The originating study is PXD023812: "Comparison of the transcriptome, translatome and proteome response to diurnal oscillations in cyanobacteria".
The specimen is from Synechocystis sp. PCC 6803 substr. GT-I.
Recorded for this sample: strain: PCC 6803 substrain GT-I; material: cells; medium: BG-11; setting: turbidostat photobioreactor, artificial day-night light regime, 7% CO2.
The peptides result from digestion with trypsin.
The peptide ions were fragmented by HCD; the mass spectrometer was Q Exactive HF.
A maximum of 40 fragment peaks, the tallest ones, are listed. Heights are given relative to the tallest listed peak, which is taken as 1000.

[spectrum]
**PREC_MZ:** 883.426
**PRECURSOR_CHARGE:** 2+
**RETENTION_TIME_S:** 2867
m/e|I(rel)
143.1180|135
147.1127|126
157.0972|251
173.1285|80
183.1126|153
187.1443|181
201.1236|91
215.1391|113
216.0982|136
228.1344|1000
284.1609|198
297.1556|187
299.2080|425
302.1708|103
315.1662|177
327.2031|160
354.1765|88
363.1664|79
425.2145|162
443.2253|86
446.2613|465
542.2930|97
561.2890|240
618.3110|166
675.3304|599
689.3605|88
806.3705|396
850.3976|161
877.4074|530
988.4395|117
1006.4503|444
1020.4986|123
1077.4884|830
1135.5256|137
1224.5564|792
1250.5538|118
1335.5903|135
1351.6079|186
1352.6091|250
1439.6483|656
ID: VGAVSQFAEAMGGN(+0.98)GLEK
Posterior probability: 99%
Modified residues: deamidation on N14
Elemental formula: C75H120N20O27S
Theoretical neutral mass: 1764.8353 Da
Bonds covered: 14 of 17
Protein: Nitrate import ATP-binding protein NrtC (nrtC, P73450)
Location: 263-280
Organism: Synechocystis sp.
Precursor neutral mass: 1764.837 Da
Order not shown by the fragments: V1-G2, G15-E17
Explained peaks: 147.1127 y1 | 446.2613 y4 | 561.2890 y5 | 618.3110 y6 | 675.3304 y7 | 806.3705 y8 | 877.4074 y9 | 1006.4503 y10 | 1077.4884 y11 | 1224.5564 y12 | 1352.6091 y13 | 1439.6483 y14 | 157.0972 b2 | 228.1344 b3 | 327.2031 b4 | 542.2930 b6 | 689.3605 b7 | 988.4395 y10-H2O | 1335.5903 y13-NH3 | 299.2080 a4 | 216.0982 int. SQ | 297.1556 int. VSQ-H2O | 315.1662 int. VSQ | 363.1664 int. SQF